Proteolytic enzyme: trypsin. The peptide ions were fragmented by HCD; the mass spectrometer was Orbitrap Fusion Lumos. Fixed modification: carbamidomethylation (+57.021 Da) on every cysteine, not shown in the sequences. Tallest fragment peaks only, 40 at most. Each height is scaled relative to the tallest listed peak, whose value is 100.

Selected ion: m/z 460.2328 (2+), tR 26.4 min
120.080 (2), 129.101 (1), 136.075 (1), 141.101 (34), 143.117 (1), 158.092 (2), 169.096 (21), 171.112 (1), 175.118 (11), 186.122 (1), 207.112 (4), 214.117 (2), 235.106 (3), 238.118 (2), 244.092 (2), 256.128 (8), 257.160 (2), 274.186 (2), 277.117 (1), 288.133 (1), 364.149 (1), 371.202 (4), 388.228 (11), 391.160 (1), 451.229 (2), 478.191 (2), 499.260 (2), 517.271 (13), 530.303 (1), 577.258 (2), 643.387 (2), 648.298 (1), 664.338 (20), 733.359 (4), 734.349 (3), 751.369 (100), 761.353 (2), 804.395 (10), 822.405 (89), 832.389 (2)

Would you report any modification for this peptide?
The answer is no.

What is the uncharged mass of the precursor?
Computed: 918.451 Da. Method: (m/z − 1.00728) × 2.

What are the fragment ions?
175.118 [y1] | 274.186 [y2] | 388.228 [y3] | 517.271 [y4] | 664.338 [y5] | 751.369 [y6] | 822.405 [y7] | 169.096 [b2] | 256.128 [b3] | 158.092 [y1-NH3] | 257.160 [y2-NH3] | 371.202 [y3-NH3] | 499.260 [y4-H2O] | 733.359 [y6-H2O] | 734.349 [y6-NH3] | 804.395 [y7-H2O] | 238.118 [b3-H2O] | 141.101 [a2] | 451.229 [parent-H2O(2+)] | 186.122 [internal NV-CO] | 207.112 [internal SF-CO] | 214.117 [internal NV] | 235.106 [internal SF] | 244.092 [internal EN] | 277.117 [internal FE] | 364.149 [internal SFE] | 391.160 [internal FEN] | 478.191 [internal SFEN] | 120.080 [immonium F]

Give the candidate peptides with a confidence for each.
  PASFENVR (confident, 99%)

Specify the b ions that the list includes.
b2 and b3.

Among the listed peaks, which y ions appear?
y1, y2, y3, y4, y5, y6 and y7.

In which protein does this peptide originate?
Ras-related C3 botulinum toxin substrate 1 (Rac1, P63001), residues 87 to 94 (not unique: other genes encoding it, 1).

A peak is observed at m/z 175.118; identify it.
m/z 175.118 represents y1, namely the last residue (R), charge 1+.